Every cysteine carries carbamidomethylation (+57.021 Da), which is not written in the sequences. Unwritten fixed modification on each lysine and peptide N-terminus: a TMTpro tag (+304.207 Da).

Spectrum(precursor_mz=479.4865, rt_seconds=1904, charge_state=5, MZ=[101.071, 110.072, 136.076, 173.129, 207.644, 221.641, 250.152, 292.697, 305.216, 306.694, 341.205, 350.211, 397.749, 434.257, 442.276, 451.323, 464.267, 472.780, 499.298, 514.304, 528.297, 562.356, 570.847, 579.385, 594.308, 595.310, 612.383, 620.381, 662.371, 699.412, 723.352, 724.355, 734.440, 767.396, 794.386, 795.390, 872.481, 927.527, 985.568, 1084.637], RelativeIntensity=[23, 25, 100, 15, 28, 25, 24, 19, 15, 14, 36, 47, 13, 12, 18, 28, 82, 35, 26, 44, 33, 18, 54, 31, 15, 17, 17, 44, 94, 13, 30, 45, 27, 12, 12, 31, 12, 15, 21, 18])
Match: HGLSLDQVVLHRPGEK 99%
Molecular formula: C94[13C]14H179N27[15N]4O29 | Precursor mass error: +5.2 ppm | Matched intensity: 54% | Cleavages seen: 11 of 15 | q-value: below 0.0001 | Species: Mus musculus
Peaks accounted for: 451.32 = y(1)+, 734.44 = y(4)+, 514.30 = y(6)++, 570.85 = y(7)++, 620.38 = y(8)++, 442.28 = b(1)+, 221.64 = b(1)++, 499.30 = b(2)+, 250.15 = b(2)++, 612.38 = b(3)+, 306.69 = b(3)++, 699.41 = b(4)+, 350.21 = b(4)++, 927.53 = b(6)+, 464.27 = b(6)++, 528.30 = b(7)++, 562.36 = y(2)-H2O+, 341.21 = b(4)-H2O++, 397.75 = b(5)-H2O++, 101.07 = imm(Q), 110.07 = imm(H), 305.22 = cleaved tag

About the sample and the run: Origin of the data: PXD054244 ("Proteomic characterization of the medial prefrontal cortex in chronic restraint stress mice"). Species: Mus musculus. Experimental condition: material: medial prefrontal cortex. The digestion used trypsin. Instrument of acquisition: Orbitrap Fusion Lumos.